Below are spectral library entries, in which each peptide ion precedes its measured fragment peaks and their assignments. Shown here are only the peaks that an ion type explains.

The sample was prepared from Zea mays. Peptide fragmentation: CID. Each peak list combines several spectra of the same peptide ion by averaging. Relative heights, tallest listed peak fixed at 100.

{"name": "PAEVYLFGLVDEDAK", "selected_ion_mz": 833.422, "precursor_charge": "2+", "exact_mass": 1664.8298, "mzs": [298.13,369.21,397.20,532.27,560.26,577.24,645.35,673.34,676.31,789.39,820.42,846.41,877.44,990.51,993.48,1106.56,1269.62,1368.68], "intensities": [47.4,22.1,71.2,32.8,69.6,28.9,18.5,65.5,27.6,15.0,36.7,100.0,13.6,10.1,90.4,51.3,36.1,9.6], "label": ["b3","a4","b4","a5","b5","y5","a6","b6","y6","y7","b7","y8","b8","b9","y9","y10","y11","y12"]}
Conf.: 99%

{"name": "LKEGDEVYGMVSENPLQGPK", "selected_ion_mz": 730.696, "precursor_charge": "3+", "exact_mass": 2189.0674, "mzs": [301.18,429.24,561.75,611.29,639.37,645.80,654.80,710.32,725.01,753.41,771.38,776.34,776.84,865.42,882.45,934.44,951.48,952.47,969.48,991.46,1068.55,1122.50,1221.56], "intensities": [16.4,9.7,15.9,12.0,92.3,10.0,13.0,13.6,18.7,65.1,29.5,10.2,12.7,5.0,41.1,17.8,12.2,15.9,100.0,43.7,25.6,47.2,12.9], "label": ["y3","y4","b10++","b11++","y6","b12-H2O++","b12++","b13-H2O++","parent-NH3+++","y7","b7","b14++","b14++ iso1","y8-NH3","y8","b8","y9-H2O","y9-NH3","y9","b9","y10","b10","b11"]}
Conf.: 99%

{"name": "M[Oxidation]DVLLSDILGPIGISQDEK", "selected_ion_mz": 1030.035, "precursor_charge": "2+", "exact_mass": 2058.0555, "mzs": [475.22,588.30,606.27,657.31,675.33,719.35,772.34,776.37,790.35,875.44,903.43,986.51,1016.52,1021.52,1043.52,1073.54,1156.61,1157.60,1158.61,1269.68], "intensities": [51.0,60.0,54.0,15.4,18.7,14.9,21.2,49.6,34.3,17.4,69.7,43.8,54.6,22.3,100.0,15.3,42.1,34.0,13.2,7.0], "label": ["b4","b5","y5","b6-H2O","b6","y6","b7-H2O","y7","b7","a8","b8","y9","b9","parent-NH3++","y10","b10","y11","y11 iso1","y11 iso2","y12"]}
Conf.: 99%

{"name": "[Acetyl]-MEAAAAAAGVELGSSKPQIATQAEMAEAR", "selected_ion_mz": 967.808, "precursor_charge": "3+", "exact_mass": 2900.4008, "mzs": [303.10,516.21,587.24,658.27,706.32,708.34,729.31,772.39,786.35,885.40,887.93,935.47,944.48,944.97,1006.44,1009.00,1058.53,1087.03,1122.55,1123.06,1158.07,1193.58,1229.12,1229.62,1264.64], "intensities": [18.4,61.2,100.0,49.9,24.0,21.2,66.0,23.7,14.6,34.5,30.9,17.5,22.0,27.4,11.8,21.5,18.6,45.4,39.5,67.0,51.4,46.4,15.6,30.3,13.3], "label": ["b2","b5","b6","b7","y6","y13++","b8","y14++","b9","b10","y17++","y18-H2O++","y18++","y18++ iso1","y9","y19++","y20++","y21++","y22++","y22++ iso1","y23++","y24++","y25++","y25++ iso1","y26++"]}
Conf.: 99%